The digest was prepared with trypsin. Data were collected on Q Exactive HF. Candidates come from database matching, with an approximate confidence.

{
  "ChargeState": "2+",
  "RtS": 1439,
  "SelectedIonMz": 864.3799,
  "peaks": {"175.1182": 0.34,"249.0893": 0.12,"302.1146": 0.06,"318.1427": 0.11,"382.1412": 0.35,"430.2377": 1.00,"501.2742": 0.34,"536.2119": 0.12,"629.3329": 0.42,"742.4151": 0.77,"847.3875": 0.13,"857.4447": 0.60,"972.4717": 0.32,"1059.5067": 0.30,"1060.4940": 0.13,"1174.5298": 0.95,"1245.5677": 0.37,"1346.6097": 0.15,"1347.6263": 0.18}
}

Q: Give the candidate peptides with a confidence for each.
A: YAM(ox)TAN(deam)SDN(deam)LGAAPSAR
Confidence: fairly confident

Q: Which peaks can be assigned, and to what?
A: y1 175.1182, internal-M(ox)T 249.0893, b3-CH4SO 318.1427, b3 382.1412, y4 430.2377, y5 501.2742, b5-H2O 536.2119, y7 629.3329, y8 742.4151, y9 857.4447, y10 972.4717, y11 1059.5067, y12 1174.5298, y13 1245.5677, y14 1346.6097

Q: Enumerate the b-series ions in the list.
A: b3.

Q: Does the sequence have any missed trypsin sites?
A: No.